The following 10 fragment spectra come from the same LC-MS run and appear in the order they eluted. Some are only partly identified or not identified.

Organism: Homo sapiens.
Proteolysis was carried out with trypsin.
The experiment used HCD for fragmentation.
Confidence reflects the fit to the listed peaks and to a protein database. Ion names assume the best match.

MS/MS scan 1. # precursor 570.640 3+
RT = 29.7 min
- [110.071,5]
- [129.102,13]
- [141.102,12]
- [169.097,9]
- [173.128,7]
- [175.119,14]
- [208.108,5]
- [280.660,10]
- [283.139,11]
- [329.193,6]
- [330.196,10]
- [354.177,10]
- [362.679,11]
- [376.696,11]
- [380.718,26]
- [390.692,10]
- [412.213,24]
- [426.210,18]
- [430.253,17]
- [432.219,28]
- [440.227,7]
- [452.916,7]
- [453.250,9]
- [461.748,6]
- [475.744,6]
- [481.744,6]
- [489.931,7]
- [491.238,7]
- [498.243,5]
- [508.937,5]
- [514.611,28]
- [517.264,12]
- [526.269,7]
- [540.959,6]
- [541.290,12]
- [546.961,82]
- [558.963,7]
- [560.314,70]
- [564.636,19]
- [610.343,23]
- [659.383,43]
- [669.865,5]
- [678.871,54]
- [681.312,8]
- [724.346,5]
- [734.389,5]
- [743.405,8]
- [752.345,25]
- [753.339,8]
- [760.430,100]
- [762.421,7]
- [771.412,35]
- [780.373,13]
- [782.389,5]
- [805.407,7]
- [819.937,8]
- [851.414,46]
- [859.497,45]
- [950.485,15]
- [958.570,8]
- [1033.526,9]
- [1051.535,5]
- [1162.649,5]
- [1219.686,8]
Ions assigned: 175.12 -> y1 +R, 432.22 -> y3 +QE, 560.31 -> y4 +K, 280.66 -> y4^2, 659.38 -> y5 +V, 330.20 -> y5^2, 760.43 -> y6 +T, 380.72 -> y6^2, 859.50 -> y7 +V, 430.25 -> y7^2, 958.57 -> y8 +V, 1162.65 -> y10 +GF, 1219.69 -> y11 +G, 610.34 -> y11^2, 678.87 -> y12^2 +H, 771.41 -> y14^2 +GQ, 514.61 -> y14^3, 819.94 -> y15^2 +P, 546.96 -> y15^3, 169.10 -> b2 +AP, 354.18 -> b4 +GQ, 491.24 -> b5 +H, 752.35 -> b8 +GGF, 851.41 -> b9 +V, 426.21 -> b9^2, 950.49 -> b10 +V, 475.74 -> b10^2, 1051.54 -> b11 +T, 526.27 -> b11^2, 743.41 -> y6-NH3, 669.87 -> y12-H2O^2, 734.39 -> y13-NH3^2, 208.11 -> b3-H2O, 1033.53 -> b11-H2O, 517.26 -> b11-H2O^2, 141.10 -> a2, 724.35 -> a8, 564.64 -> precursor-H2O^3, 283.14 -> internal PGQ, 110.07 -> H immonium
First choice: APGQHGGFVVTVKQER
Probability correct: 99%
Molecular formula: C75H120N24O22
Monoisotopic mass: 1708.9009 Da
Bonds covered: 12 of 15

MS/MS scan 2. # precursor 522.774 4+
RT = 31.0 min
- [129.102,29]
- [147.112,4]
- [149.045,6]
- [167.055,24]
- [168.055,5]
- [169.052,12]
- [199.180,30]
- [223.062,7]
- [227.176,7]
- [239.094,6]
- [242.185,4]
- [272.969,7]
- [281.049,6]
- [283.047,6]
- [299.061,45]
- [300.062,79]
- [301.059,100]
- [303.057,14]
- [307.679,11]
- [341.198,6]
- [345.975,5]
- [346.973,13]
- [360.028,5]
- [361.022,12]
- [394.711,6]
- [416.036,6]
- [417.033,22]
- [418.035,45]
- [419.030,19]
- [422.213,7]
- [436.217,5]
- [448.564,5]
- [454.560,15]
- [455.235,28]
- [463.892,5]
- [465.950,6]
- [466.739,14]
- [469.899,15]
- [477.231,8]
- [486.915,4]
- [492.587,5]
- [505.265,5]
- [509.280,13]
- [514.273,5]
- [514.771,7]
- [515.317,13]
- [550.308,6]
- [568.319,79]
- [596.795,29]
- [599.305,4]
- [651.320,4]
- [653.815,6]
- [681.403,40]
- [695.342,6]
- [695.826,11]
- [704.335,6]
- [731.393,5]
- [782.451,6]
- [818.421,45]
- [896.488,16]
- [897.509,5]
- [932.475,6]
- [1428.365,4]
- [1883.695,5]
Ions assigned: 147.11 -> y1 +K, 341.20 -> y3 +GH, 455.24 -> y4 +N, 568.32 -> y5 +L, 681.40 -> y6 +L, 782.45 -> y7 +T, 896.49 -> y8 +N, 242.19 -> b2 +IK, 307.68 -> b5^2 +KED, 394.71 -> b7^2 +SS, 932.48 -> b9 +SG, 466.74 -> b9^2, 596.80 -> b11^2 +LM(ox), 653.82 -> b12^2 +N, 436.22 -> b12^3, 704.34 -> b13^2 +T, 469.90 -> b13^3, 129.10 -> y1-H2O, 514.27 -> b10-H2O^2, 514.77 -> b10-NH3^2, 695.34 -> b13-H2O^2, 695.83 -> b13-NH3^2, 422.21 -> internal LNGH
First choice: IKKEDSSSGLM(ox)NTLLNGHK
Probability correct: 99%
Molecular formula: C87H150N26O31S
Monoisotopic mass: 2087.0681 Da
Bonds covered: 11 of 18

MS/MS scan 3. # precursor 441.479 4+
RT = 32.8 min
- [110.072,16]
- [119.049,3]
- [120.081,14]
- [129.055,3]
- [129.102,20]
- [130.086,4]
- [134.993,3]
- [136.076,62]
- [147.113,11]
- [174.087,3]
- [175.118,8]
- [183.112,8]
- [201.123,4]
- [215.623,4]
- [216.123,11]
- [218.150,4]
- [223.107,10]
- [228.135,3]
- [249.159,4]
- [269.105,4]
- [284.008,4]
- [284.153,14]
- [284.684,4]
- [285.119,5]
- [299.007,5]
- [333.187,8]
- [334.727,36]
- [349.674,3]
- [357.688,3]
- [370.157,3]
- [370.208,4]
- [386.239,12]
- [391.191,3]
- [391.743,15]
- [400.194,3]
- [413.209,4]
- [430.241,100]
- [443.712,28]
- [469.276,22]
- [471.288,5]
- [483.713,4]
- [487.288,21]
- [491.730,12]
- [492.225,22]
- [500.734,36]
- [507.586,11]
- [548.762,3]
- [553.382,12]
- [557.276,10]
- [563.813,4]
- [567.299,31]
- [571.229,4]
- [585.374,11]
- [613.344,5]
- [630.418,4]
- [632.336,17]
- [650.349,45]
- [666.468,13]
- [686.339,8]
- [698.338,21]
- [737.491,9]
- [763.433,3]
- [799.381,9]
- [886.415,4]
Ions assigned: 175.12 -> y1 +R, 333.19 -> y3 +GT, 430.24 -> y4 +P, 215.62 -> y4^2, 567.30 -> y5 +H, 284.15 -> y5^2, 698.34 -> y6 +M, 349.67 -> y6^2, 799.38 -> y7 +T, 400.19 -> y7^2, 886.42 -> y8 +S, 443.71 -> y8^2, 500.73 -> y9^2 +N, 557.28 -> y10^2 +L, 386.24 -> b4, 487.29 -> b5 +T, 650.35 -> b6 +Y, 763.43 -> b7 +L, 413.21 -> y4-NH3, 391.19 -> y7-H2O^2, 491.73 -> y9-H2O^2, 492.23 -> y9-NH3^2, 548.76 -> y10-NH3^2, 469.28 -> b5-H2O, 632.34 -> b6-H2O, 183.11 -> internal VT-H2O, 201.12 -> internal VT, 228.14 -> internal LN, 269.11 -> internal MH, 110.07 -> H immonium, 136.08 -> Y immonium
First choice: KSAVTYLNSTMHPGTR
Probability correct: 99%
Molecular formula: C75H123N23O24S
Monoisotopic mass: 1761.8832 Da
Bonds covered: 11 of 15

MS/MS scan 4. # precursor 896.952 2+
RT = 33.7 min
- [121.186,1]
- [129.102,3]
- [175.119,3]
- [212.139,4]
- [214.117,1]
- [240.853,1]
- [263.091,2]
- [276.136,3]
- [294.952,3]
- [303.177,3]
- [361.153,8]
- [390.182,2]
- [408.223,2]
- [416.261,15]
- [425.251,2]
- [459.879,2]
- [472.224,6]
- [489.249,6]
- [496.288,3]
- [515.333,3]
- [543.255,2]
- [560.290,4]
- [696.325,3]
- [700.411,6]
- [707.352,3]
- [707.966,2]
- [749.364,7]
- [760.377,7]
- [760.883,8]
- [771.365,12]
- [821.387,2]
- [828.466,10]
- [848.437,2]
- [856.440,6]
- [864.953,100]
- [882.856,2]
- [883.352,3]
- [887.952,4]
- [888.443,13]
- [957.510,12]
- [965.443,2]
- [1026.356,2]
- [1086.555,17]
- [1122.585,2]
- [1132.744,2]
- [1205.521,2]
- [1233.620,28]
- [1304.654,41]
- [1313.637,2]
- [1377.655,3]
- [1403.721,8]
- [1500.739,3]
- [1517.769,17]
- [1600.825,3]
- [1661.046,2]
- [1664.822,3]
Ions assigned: 175.12 -> y1 +R, 303.18 -> y2 +Q, 416.26 -> y3 +L, 515.33 -> y4 +V, 700.41 -> y6 +NA, 828.47 -> y7 +Q, 957.51 -> y8 +E, 1086.56 -> y9 +E, 1233.62 -> y10 +F, 1304.65 -> y11 +A, 1403.72 -> y12 +V, 1517.77 -> y13 +N, 1664.82 -> y14 +M(ox), 276.14 -> b2 +KM(ox), 390.18 -> b3 +N, 489.25 -> b4 +V, 560.29 -> b5 +A, 707.35 -> b6 +F, 965.44 -> b8 +EE, 1377.66 -> b12, 1500.74 -> y13-NH3, 212.14 -> b2-CH4SO, 425.25 -> b4-CH4SO, 472.22 -> b4-NH3, 496.29 -> b5-CH4SO, 543.26 -> b5-NH3, 864.95 -> precursor-CH4SO^2, 887.95 -> precursor-H2O^2, 888.44 -> precursor-NH3^2, 214.12 -> internal NV, 361.15 -> internal M(ox)NV
First choice: KM(ox)NVAFEEQNAVLQR
Probability correct: 99%
Molecular formula: C76H125N23O25S
Monoisotopic mass: 1791.8938 Da
Bonds covered: 13 of 14

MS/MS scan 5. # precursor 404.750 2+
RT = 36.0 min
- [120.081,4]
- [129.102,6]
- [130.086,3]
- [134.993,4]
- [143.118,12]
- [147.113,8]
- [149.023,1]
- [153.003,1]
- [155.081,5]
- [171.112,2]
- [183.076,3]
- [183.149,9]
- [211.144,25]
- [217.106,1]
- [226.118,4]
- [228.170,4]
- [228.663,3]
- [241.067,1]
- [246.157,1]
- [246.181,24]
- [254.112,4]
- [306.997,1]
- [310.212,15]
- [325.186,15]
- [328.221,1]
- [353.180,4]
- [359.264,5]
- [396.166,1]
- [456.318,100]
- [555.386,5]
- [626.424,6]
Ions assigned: 147.11 -> y1 +K, 246.18 -> y2 +V, 359.26 -> y3 +L, 456.32 -> y4 +P, 228.66 -> y4^2, 555.39 -> y5 +V, 626.42 -> y6 +A, 183.08 -> b2 +(pyro)-QA, 254.11 -> b3 +A, 353.18 -> b4 +V, 129.10 -> y1-H2O, 130.09 -> y1-NH3, 228.17 -> y2-H2O, 155.08 -> a2, 226.12 -> a3, 325.19 -> a4, 143.12 -> internal AV-CO, 171.11 -> internal AV, 183.15 -> internal PL-CO, 211.14 -> internal PL, 310.21 -> internal VPL
First choice: (pyro)-QAAVPLVK
Probability correct: 99%
Molecular formula: C38H65N9O10
Monoisotopic mass: 807.4854 Da
Bonds covered: 6 of 7

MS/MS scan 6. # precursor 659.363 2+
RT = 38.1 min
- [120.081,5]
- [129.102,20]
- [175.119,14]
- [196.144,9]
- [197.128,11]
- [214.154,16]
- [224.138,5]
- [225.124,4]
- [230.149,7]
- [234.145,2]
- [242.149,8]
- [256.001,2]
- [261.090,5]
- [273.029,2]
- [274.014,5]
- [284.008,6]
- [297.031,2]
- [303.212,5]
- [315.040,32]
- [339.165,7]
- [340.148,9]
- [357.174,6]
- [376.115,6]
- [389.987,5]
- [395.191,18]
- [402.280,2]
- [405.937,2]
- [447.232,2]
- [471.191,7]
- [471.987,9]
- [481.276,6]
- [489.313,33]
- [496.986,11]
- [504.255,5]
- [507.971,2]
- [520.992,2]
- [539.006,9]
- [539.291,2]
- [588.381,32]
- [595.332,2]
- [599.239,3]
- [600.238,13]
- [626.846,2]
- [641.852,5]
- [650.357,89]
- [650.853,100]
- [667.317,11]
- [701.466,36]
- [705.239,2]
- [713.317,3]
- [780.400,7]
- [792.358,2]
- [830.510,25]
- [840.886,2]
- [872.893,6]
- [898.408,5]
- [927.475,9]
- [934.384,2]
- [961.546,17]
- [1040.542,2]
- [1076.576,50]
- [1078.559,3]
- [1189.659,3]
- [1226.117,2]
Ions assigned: 175.12 -> y1 +R, 303.21 -> y2 +K, 402.28 -> y3 +V, 489.31 -> y4 +S, 588.38 -> y5 +V, 701.47 -> y6 +L, 830.51 -> y7 +E, 961.55 -> y8 +M, 481.28 -> y8^2, 1076.58 -> y9 +D, 1189.66 -> y10 +L, 595.33 -> y10^2, 242.15 -> b2 +QL, 357.17 -> b3 +D, 224.14 -> b2-H2O, 225.12 -> b2-NH3, 339.17 -> b3-H2O, 340.15 -> b3-NH3, 471.19 -> b4-NH3, 600.24 -> b5-NH3, 713.32 -> b6-NH3, 214.15 -> a2, 650.36 -> precursor-H2O^2, 650.85 -> precursor-NH3^2, 261.09 -> internal ME, 376.12 -> internal DME
First choice: QLDMELVSVKR
Probability correct: 99%
Molecular formula: C56H100N16O18S
Monoisotopic mass: 1316.7122 Da
Bonds covered: 10 of 10

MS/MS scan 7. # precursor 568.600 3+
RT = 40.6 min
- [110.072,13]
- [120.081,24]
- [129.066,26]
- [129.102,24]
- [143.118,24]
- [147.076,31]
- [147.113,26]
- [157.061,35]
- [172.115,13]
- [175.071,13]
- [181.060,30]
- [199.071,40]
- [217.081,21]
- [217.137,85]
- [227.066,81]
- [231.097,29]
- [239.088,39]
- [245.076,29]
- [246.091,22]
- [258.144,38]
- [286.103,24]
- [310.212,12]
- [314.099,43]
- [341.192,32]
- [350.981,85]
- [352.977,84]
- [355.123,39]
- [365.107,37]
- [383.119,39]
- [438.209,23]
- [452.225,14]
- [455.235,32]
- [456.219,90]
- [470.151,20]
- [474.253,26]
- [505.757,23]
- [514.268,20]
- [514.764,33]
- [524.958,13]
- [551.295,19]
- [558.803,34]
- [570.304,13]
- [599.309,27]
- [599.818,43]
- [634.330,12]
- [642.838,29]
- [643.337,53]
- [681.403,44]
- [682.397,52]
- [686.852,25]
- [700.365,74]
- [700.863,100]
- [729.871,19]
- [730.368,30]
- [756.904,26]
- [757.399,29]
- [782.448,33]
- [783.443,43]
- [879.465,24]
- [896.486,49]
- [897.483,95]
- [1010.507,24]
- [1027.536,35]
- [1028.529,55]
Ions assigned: 147.11 -> y1 +K, 341.19 -> y3 +GH, 455.24 -> y4 +N, 681.40 -> y6 +LL, 782.45 -> y7 +T, 897.48 -> y8 +N(deam), 1028.53 -> y9 +M, 514.76 -> y9^2, 599.82 -> y11^2 +GL, 643.34 -> y12^2 +S, 686.85 -> y13^2 +S, 730.37 -> y14^2 +S, 245.08 -> b2 +ED, 129.10 -> y1-H2O, 438.21 -> y4-NH3, 551.30 -> y5-NH3, 879.47 -> y8-H2O, 1010.51 -> y9-H2O, 505.76 -> y9-H2O^2, 634.33 -> y12-H2O^2, 227.07 -> b2-H2O, 314.10 -> b3-H2O, 217.08 -> a2, 258.14 -> internal SGL, 110.07 -> H immonium
First choice: EDSSSGLMN(deam)TLLNGHK
Probability correct: 70%
Also possible: EDSSSGLMNTLLN(deam)GHK (confidence 25%)
The doubt is over which residue is modified.

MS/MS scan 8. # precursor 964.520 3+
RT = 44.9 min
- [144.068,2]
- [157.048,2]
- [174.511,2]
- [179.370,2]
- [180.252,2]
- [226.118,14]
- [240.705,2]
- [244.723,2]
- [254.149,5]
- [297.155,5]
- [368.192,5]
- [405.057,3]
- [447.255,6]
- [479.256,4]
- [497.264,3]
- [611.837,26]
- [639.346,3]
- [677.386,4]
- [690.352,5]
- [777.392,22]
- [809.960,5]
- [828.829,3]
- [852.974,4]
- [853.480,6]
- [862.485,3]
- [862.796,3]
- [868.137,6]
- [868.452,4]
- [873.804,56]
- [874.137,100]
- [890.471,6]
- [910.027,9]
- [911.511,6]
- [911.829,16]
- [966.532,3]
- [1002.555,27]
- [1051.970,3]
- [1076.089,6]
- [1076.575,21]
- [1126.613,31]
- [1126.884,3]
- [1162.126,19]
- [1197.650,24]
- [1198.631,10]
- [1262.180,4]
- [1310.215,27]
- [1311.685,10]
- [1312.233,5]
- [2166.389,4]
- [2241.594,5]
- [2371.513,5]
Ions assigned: 611.84 -> y11^2, 852.97 -> y16^2, 1002.56 -> y19^2 +GEL, 1076.09 -> y20^2 +F, 1126.61 -> y21^2 +T, 1162.13 -> y22^2 +A, 1197.65 -> y23^2 +A, 873.80 -> y25^3 +PQ, 639.35 -> b7, 254.15 -> b3-H2O, 479.26 -> b5-H2O, 297.16 -> internal PQA, 368.19 -> internal PQAA, 853.48 -> y16^2 13C, 874.14 -> y25^3 13C
First choice: ASLPQAATFGELSGPLKPGSPYRPPVPR with an M+1 precursor
Probability correct: 90%
Molecular formula: C132H208N36O37
Monoisotopic mass: 2889.5501 Da
Bonds covered: 8 of 27

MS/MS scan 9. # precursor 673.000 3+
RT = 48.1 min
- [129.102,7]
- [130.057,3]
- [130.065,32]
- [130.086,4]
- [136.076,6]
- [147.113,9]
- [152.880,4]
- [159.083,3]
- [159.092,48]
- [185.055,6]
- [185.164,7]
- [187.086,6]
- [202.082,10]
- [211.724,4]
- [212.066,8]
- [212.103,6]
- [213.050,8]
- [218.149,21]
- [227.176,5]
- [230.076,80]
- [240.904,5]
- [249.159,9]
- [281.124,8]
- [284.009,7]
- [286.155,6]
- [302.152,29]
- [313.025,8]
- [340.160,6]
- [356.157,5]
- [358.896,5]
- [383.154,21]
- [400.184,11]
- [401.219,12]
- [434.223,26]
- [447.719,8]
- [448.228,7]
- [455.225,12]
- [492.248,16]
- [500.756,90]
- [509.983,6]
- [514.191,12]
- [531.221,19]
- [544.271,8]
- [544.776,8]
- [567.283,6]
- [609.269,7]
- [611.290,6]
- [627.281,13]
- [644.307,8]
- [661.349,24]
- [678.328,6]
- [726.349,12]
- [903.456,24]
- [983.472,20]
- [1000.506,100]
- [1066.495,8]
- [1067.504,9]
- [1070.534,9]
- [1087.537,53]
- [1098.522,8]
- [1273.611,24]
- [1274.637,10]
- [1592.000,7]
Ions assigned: 147.11 -> y1 +K, 218.15 -> y2 +A, 434.22 -> y4 +SE, 661.35 -> y6 +NL, 903.46 -> y8 +NQ, 1000.51 -> y9 +P, 500.76 -> y9^2, 1087.54 -> y10 +S, 544.27 -> y10^2, 1273.61 -> y11 +W, 230.08 -> b2 +DN, 400.18 -> b4 +LG, 531.22 -> b5 +M, 644.31 -> b6 +L, 129.10 -> y1-H2O, 130.09 -> y1-NH3, 983.47 -> y9-NH3, 492.25 -> y9-NH3^2, 678.33 -> y12-NH3^2, 212.07 -> b2-H2O, 213.05 -> b2-NH3, 383.15 -> b4-NH3, 514.19 -> b5-NH3, 627.28 -> b6-NH3, 726.35 -> b7-NH3, 202.08 -> a2, 212.10 -> internal PN, 286.16 -> internal VW, 302.15 -> internal LGM, 340.16 -> internal PNQ, 401.22 -> internal GMLV, 159.09 -> W immonium, 544.78 -> y10^2 13C
First choice: DNLGMLVWSPNQNLSEAK with an M+1 precursor
Probability correct: 90%
Molecular formula: C87H138N24O29S
Monoisotopic mass: 2014.9782 Da
Bonds covered: 12 of 17

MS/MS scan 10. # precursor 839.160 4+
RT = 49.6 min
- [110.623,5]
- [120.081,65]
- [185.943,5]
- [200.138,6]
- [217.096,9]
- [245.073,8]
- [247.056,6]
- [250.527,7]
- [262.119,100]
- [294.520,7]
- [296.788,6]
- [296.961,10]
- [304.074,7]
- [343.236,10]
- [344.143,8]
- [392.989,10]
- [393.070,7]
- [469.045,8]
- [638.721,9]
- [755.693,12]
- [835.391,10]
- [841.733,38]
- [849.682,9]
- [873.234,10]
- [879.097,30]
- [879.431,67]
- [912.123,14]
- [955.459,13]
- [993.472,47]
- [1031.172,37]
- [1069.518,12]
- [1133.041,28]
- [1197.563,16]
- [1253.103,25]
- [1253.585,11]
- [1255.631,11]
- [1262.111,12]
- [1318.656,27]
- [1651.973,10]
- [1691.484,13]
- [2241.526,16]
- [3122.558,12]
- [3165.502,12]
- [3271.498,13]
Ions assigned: 343.24 -> y3 +PVK, 1133.04 -> y20^2, 755.69 -> y20^3, 1197.56 -> y21^2 +E, 879.10 -> y23^3 +LQ, 912.12 -> y24^3 +V, 993.47 -> y26^3 +DE, 1031.17 -> y27^3 +I, 262.12 -> b2 +FN, 1069.52 -> b28^3, 1253.10 -> y22-NH3^2, 344.14 -> internal DEV, 120.08 -> F immonium, 879.43 -> y23^3 13C
First choice: FNIDEVLQEWEAEHGKEETNGPSNQKPVK with an M+1 precursor
Probability correct: 90%
Molecular formula: C146H222N40O51
Monoisotopic mass: 3351.6008 Da
Bonds covered: 8 of 28